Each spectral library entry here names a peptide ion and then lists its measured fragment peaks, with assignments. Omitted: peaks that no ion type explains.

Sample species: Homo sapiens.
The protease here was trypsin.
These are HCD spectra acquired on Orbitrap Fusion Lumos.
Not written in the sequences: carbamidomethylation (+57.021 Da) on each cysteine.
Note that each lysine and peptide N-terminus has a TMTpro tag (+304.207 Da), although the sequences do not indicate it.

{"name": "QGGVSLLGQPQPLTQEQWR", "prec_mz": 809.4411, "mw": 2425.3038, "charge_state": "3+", "peakList": [[433.274, 12, "b1"], [547.316, 14, "b3"], [646.385, 24, "b4"], [715.406, 33, "b5-18"], [733.416, 43, "b5"], [828.489, 13, "b6-18"], [846.500, 49, "b6"], [847.405, 22, "y6"], [959.584, 14, "b7"], [1016.606, 17, "b8"], [1057.541, 100, "y8"], [1144.663, 19, "b9"], [1282.652, 69, "y10"], [1283.656, 80, "y10 iso1"], [1467.733, 8, "y12"], [1468.735, 12, "y12 iso1"]]}
Assignment confidence: confident, 99%

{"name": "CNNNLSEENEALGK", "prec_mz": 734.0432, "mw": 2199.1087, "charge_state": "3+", "peakList": [[217.082, 6, "int. SE"], [226.082, 11, "int. EN-18"], [244.093, 13, "int. EN"], [305.214, 7, "tag ion"], [315.130, 5, "int. NEA"], [346.124, 5, "int. SEE"], [355.125, 7, "int. EEN-18"], [373.135, 6, "int. EEN"], [451.320, 20, "y1"], [465.245, 10, "b1"], [508.342, 100, "y2"], [579.289, 7, "b2"], [621.426, 47, "y3"], [692.463, 32, "y4"], [693.331, 13, "b3"], [790.348, 5, "b4-17"], [807.374, 42, "b4"], [821.505, 5, "y5"], [892.463, 8, "a5"], [903.432, 5, "b5-17"], [920.458, 51, "b5"], [935.548, 5, "y6"], [989.478, 6, "b6-18"], [990.466, 5, "b6-17"], [1007.489, 21, "b6"], [1118.522, 4, "b7-18"], [1119.510, 4, "b7-17"], [1136.532, 15, "b7"], [1265.574, 12, "b8"]]}
Assignment confidence: confident, 99%

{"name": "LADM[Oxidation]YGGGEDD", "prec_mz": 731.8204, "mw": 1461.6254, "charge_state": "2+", "peakList": [[115.050, 6, "int. GG"], [136.076, 45, "immonium Y"], [159.076, 7, "int. AD-28"], [172.072, 5, "int. GGG"], [187.071, 27, "int. AD"], [227.066, 9, "int. ED-18"], [231.061, 8, "y2-18"], [244.093, 12, "int. GGE"], [245.077, 11, "int. ED"], [249.072, 38, "y2"], [278.113, 5, "int. YGG"], [284.088, 6, "int. GED-18"], [301.114, 11, "int. GGGE"], [302.098, 16, "int. GED"], [305.214, 7, "tag ion"], [334.106, 4, "int. ADM[Oxidation]"], [359.120, 11, "int. GGED"], [360.103, 5, "y3-18"], [390.303, 12, "a1"], [417.125, 8, "y4-18"], [418.299, 39, "b1"], [474.146, 5, "y5-18"], [489.336, 25, "b2"], [531.168, 4, "y6-18"], [604.362, 94, "b3"], [687.399, 26, "b4-64"], [751.397, 100, "b4"], [850.462, 17, "b5-64"], [886.465, 18, "a5"], [907.483, 18, "b6-64"], [914.460, 25, "b5"], [964.505, 10, "b7-64"], [971.481, 19, "b6"], [1021.525, 7, "b8-64"], [1028.503, 12, "b7"], [1085.523, 7, "b8"], [1150.567, 5, "b9-64"]]}
Assignment confidence: confident, 99%

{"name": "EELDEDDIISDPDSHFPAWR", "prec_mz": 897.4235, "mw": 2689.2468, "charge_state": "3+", "peakList": [[175.119, 12, "y1"], [434.256, 11, "b1"], [529.287, 53, "y4"], [556.766, 20, "y9^2"], [557.268, 20, "y9^2 iso1"], [563.299, 19, "b2"], [676.384, 21, "b3"], [791.410, 34, "b4"], [900.446, 23, "y7"], [1035.478, 10, "b6"], [1112.525, 66, "y9"], [1150.506, 100, "b7"], [1263.590, 27, "b8"], [1314.584, 28, "y11"], [1315.587, 33, "y11 iso1"], [1427.668, 13, "y12"], [1428.672, 18, "y12 iso1"], [1578.733, 10, "b11"], [1579.736, 10, "b11 iso1"]]}
Assignment confidence: confident, 99%

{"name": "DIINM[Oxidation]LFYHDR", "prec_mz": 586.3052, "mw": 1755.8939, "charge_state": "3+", "peakList": [[110.071, 7, "immonium H"], [120.081, 13, "immonium F"], [136.076, 4, "immonium Y"], [175.119, 34, "y1"], [214.106, 7, "y3^2"], [228.134, 5, "int. IN"], [262.086, 9, "int. NM[Oxidation]"], [290.146, 13, "y2"], [295.638, 5, "y4^2"], [301.129, 6, "int. YH"], [369.172, 7, "y5^2"], [410.178, 8, "y3-17"], [420.242, 52, "b1"], [427.205, 23, "y3"], [505.331, 10, "a2"], [533.326, 100, "b2"], [564.973, 10, "parent-64^3"], [573.241, 5, "y4-17"], [590.268, 63, "y4"], [618.414, 6, "a3"], [646.410, 53, "b3"], [720.309, 6, "y5-17"], [732.458, 3, "a4"], [737.336, 85, "y5"], [760.452, 49, "b4"], [843.489, 9, "b5-64"], [850.420, 39, "y6"], [907.487, 13, "b5"], [933.456, 15, "y7-64"], [997.454, 4, "y7"], [1020.570, 4, "b6"], [1047.499, 24, "y8-64"], [1111.496, 7, "y8"], [1160.582, 4, "y9-64"]]}
Assignment confidence: confident, 99%